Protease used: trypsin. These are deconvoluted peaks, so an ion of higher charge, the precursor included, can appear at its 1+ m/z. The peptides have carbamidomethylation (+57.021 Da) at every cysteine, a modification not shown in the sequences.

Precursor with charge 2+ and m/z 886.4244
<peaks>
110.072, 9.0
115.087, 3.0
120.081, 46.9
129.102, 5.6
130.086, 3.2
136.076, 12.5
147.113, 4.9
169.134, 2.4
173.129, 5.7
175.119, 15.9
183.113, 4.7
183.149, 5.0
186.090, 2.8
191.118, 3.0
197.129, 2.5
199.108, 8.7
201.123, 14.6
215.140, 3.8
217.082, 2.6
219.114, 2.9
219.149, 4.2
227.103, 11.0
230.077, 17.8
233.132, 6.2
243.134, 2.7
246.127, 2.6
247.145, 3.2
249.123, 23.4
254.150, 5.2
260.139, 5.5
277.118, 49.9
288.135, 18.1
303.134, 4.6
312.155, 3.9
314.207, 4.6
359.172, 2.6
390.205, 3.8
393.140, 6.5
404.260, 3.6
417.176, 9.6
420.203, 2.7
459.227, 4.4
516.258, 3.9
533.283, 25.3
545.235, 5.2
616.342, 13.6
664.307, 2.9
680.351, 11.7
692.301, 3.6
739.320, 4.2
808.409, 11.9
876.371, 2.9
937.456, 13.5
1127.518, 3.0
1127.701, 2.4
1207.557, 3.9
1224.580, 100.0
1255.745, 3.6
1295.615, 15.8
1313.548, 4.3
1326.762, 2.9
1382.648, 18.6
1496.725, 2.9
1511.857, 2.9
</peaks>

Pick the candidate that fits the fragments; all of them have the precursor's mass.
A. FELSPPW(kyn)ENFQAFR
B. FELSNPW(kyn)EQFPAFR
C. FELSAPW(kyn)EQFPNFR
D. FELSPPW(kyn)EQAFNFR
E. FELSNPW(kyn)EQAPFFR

Pick C, FELSAPW(kyn)EQFPNFR. Number of matched b and y ions: 5 for A, 5 for B, 11 for C, 5 for D and 5 for E.

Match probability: 0.90
Annotation: 1224.58: y9; 277.12: b2; 120.08: Imm-F; 533.28: y4; 249.12: a2; 1382.65: y11; 288.14: int(PW(kyn)); 175.12: y1; 1295.62: y10; 201.12: int(LS); 937.46: y7; 808.41: y6; 680.35: y5; 417.18: int(PW(kyn)E); 173.13: int(LS-CO); 260.14: int(PW(kyn)-CO); 545.24: int(PW(kyn)EQ); 183.11: int(LS-H2O); 459.23: b4-H2O; 1207.56: y9-NH3; 516.26: y4-NH3; 390.21: b3; 215.14: int(EL-CO); 692.30: int(PW(kyn)EQF); 1127.52: y8; 243.13: int(EL); 359.17: int(APW(kyn))